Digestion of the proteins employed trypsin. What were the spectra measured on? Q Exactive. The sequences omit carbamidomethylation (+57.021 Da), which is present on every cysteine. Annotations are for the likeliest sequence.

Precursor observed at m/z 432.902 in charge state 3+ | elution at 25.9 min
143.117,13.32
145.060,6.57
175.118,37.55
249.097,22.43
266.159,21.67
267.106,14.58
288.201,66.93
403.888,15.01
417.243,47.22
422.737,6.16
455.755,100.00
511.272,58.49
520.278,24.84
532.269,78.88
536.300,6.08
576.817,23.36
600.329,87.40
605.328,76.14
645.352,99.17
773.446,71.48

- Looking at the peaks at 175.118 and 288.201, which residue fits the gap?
  A residue mass of 113.084, that of leucine or isoleucine (L/I), matches the observed gap of 113.083.

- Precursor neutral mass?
  (m/z − 1.00728) × 3 = 1295.684 Da.

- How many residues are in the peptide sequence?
  Residues: 11.

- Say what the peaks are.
    175.12 y1
  288.20 y2
  417.24 y3
  532.27 y4
  645.35 y5
  773.45 y6
  455.76 y7++
  520.28 y8++
  576.82 y9++
  605.33 y10++
  403.89 y10+++
  145.06 b2
  511.27 y8-H2O++
  249.10 internal EH-H2O
  266.16 internal HK
  267.11 internal EH

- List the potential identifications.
  * SGLEHKIDELR [99%]